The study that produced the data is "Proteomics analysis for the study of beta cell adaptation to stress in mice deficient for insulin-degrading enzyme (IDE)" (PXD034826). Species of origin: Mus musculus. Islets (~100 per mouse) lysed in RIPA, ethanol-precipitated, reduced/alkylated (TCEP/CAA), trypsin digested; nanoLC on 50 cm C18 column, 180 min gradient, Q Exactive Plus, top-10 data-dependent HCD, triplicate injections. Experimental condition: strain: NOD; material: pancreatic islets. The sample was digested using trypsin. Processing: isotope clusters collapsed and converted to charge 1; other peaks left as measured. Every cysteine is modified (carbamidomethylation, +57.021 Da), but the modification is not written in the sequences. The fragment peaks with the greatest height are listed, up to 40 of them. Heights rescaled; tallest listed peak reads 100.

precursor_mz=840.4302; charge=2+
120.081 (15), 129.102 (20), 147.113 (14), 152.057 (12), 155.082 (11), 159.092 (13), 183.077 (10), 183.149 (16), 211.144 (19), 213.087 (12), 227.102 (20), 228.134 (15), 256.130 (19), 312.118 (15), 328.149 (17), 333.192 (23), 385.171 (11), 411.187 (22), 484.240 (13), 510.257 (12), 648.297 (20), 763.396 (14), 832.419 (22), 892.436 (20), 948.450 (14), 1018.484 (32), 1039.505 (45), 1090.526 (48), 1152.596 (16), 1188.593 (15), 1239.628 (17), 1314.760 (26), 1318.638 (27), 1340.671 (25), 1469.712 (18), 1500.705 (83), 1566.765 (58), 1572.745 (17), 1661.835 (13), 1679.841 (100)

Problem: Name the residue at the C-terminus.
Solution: K (lysine).

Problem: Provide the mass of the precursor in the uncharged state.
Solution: 1678.846 Da. Working: subtract the proton mass 1.00728 from the m/z, then multiply by 2.

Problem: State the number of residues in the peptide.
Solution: It contains 14 residues.

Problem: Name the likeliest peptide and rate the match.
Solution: LPETSLFETEETRK, probability 0.99

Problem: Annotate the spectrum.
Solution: 120.081 F immonium; 129.102 y1-H2O; 147.113 y1; 183.149 a2; 211.144 b2; 328.149 int. PET; 510.257 b5-H2O; 763.396 y6; 892.436 y7; 1039.505 y8; 1152.596 y9; 1239.628 y10; 1340.671 y11; 1469.712 y12; 1566.765 y13; 1679.841 precursor

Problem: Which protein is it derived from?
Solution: Lysine--tRNA ligase (Kars1, Q99MN1), residues 406 to 419.

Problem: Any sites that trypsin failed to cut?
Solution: Cleavage was missed after R13, for a total of 1.